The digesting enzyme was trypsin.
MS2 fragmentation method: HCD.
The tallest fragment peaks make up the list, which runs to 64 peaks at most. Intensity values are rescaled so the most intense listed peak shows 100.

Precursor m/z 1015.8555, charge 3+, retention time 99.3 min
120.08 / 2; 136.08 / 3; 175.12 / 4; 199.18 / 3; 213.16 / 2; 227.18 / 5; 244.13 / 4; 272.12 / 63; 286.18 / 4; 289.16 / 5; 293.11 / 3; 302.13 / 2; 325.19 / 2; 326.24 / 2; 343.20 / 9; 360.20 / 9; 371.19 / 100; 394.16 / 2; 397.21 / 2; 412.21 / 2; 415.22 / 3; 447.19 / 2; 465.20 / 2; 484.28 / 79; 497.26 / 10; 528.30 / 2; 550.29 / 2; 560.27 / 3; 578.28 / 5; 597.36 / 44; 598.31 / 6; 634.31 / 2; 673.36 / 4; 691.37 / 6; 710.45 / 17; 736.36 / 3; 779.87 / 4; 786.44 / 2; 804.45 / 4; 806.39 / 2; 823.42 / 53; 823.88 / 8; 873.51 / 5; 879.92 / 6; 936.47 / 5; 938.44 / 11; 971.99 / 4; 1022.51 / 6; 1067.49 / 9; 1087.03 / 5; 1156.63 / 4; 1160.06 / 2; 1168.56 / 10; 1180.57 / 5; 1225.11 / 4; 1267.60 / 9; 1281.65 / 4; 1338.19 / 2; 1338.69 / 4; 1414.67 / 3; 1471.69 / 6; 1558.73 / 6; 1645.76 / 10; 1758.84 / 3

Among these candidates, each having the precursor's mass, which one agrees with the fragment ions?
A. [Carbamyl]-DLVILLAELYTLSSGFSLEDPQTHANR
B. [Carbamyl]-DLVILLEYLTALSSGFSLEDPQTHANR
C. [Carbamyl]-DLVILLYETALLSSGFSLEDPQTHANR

C ([Carbamyl]-DLVILLYETALLSSGFSLEDPQTHANR). The matched b and y ions number 29 for A, 30 for B and 34 for C.

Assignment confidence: 99%
Fragment matches: {"Imm-F": 120.08, "Imm-Y": 136.08, "y1": 175.12, "int. IL-CO": 199.18, "int. LV": 213.16, "int. IL": 227.18, "a2": 244.13, "b2": 272.12, "int. TAL": 286.18, "y2": 289.16, "int. YE": 293.11, "int. ETA": 302.13, "int. LVI": 326.24, "a3": 343.20, "y3": 360.20, "b3": 371.19, "int. YET": 394.16, "y7++": 412.21, "int. ETAL": 415.22, "int. YETA": 465.20, "b4": 484.28, "y4": 497.26, "b5": 597.36, "y5": 598.31, "y11++": 634.31, "b6": 710.45, "y13++": 736.36, "y14++": 779.87, "y7-NH3": 806.39, "y7": 823.42, "b7": 873.51, "y16++": 879.92, "y17++": 936.47, "y8": 938.44, "y18++": 971.99, "y19++": 1022.51, "y9": 1067.49, "y20++": 1087.03, "b10-H2O": 1156.63, "y21-NH3++": 1160.06, "y21++": 1168.56, "y10": 1180.57, "y22++": 1225.11, "y11": 1267.60, "y23++": 1281.65, "y24++": 1338.19, "y24++ 13C": 1338.69, "y12": 1414.67, "y13": 1471.69, "y14": 1558.73, "y15": 1645.76, "y16": 1758.84}